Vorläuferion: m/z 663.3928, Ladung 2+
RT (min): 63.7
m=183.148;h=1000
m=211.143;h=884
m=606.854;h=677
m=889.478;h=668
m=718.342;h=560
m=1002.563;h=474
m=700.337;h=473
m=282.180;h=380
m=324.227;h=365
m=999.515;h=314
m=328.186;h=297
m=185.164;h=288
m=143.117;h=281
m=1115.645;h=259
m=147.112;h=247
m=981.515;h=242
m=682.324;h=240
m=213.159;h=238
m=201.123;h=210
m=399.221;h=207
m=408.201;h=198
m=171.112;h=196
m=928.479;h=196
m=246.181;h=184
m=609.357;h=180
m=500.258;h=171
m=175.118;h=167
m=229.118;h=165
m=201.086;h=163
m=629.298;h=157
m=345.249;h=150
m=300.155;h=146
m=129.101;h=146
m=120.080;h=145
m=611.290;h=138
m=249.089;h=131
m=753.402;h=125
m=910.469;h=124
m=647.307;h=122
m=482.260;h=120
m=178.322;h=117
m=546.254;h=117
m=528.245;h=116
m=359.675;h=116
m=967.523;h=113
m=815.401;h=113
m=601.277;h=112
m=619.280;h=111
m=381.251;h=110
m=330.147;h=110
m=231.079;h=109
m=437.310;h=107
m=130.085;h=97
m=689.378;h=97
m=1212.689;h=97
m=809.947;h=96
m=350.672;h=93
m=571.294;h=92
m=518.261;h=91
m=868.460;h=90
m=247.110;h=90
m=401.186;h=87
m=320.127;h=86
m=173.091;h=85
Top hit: IPLLGQEMVVVK
Match probability: 99%
Precursor error: -5.9 ppm | Matched intensity: 39% | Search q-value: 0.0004
Peak assignments:
m=183.148;h=1000 [a2]
m=211.143;h=884 [b2]
m=606.854;h=677 [y11++]
m=889.478;h=668 [y8]
m=718.342;h=560 [?]
m=1002.563;h=474 [y9]
m=700.337;h=473 [?]
m=282.180;h=380 [?]
m=324.227;h=365 [b3]
m=999.515;h=314 [?]
m=328.186;h=297 [?]
m=185.164;h=288 [?]
m=143.117;h=281 [?]
m=1115.645;h=259 [y10]
m=147.112;h=247 [y1]
m=981.515;h=242 [?]
m=682.324;h=240 [?]
m=213.159;h=238 [?]
m=201.123;h=210 [?]
m=399.221;h=207 [?]
m=408.201;h=198 [?]
m=171.112;h=196 [?]
m=928.479;h=196 [?]
m=246.181;h=184 [y2]
m=609.357;h=180 [?]
m=500.258;h=171 [?]
m=175.118;h=167 [?]
m=229.118;h=165 [?]
m=201.086;h=163 [?]
m=629.298;h=157 [?]
m=345.249;h=150 [y3]
m=300.155;h=146 [?]
m=129.101;h=146 [y1-H2O]
m=120.080;h=145 [?]
m=611.290;h=138 [?]
m=249.089;h=131 [?]
m=753.402;h=125 [?]
m=910.469;h=124 [?]
m=647.307;h=122 [?]
m=482.260;h=120 [?]
m=178.322;h=117 [?]
m=546.254;h=117 [?]
m=528.245;h=116 [?]
m=359.675;h=116 [?]
m=967.523;h=113 [?]
m=815.401;h=113 [?]
m=601.277;h=112 [?]
m=619.280;h=111 [?]
m=381.251;h=110 [internal PLLG]
m=330.147;h=110 [?]
m=231.079;h=109 [?]
m=437.310;h=107 [b4]
m=130.085;h=97 [y1-NH3]
m=689.378;h=97 [?]
m=1212.689;h=97 [y11]
m=809.947;h=96 [?]
m=350.672;h=93 [?]
m=571.294;h=92 [?]
m=518.261;h=91 [?]
m=868.460;h=90 [?]
m=247.110;h=90 [?]
m=401.186;h=87 [?]
m=320.127;h=86 [?]
m=173.091;h=85 [?]

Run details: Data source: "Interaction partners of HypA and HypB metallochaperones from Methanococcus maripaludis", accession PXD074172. This sample is of Methanococcus maripaludis origin. Experimental condition: material: Strep-Tactin affinity-purified protein complexes. Proteins were cut into peptides with trypsin. Instrument: Orbitrap Fusion Lumos.